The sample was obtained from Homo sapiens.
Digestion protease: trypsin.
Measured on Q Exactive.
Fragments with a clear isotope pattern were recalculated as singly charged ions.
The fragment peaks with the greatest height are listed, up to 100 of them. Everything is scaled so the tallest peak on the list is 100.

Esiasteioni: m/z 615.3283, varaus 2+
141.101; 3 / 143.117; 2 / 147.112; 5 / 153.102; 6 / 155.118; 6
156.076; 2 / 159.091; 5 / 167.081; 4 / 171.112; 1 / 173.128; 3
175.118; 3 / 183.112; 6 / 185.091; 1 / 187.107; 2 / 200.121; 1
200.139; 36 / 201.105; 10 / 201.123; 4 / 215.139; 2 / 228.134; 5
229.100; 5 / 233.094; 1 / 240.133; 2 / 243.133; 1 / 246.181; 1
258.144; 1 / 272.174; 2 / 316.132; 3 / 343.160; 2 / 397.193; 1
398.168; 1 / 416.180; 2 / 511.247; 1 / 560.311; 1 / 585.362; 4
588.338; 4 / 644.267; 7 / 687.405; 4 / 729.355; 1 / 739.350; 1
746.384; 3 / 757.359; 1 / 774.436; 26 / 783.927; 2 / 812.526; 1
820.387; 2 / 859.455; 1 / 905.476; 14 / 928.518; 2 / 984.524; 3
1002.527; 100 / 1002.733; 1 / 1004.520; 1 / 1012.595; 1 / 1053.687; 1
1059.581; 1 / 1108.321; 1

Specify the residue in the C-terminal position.
Lysine [K].

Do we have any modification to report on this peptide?
No, nothing to report.

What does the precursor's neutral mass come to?
It is 1228.642 Da, since (m/z − 1.00728) × 2 gives that value.

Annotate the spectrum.
y1 +K = 147.112; y2 +V = 246.181; y5 +NDI = 588.338; y6 +V = 687.405; y7 +S = 774.436; y8 +M = 905.476; y9 +P = 1002.527; b2 +NI = 228.134; y9-18 = 984.524; b7-17 = 739.350; a2 = 200.139; internal SV = 187.107; internal PM-28 = 201.105; internal PM = 229.100; internal PMS = 316.132; internal NDI = 343.160; internal SVND = 416.180; internal PMSVND = 644.267

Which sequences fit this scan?
NIPMSVNDIVK - probable, 90%

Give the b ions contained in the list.
b2.

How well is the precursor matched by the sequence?
Calculated m/z 615.3316 implies an error of -5.3 ppm.

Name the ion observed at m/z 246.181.
Ion: y2. m/z: 246.181. Corresponds to the last 2 residues (VK), charge 1+.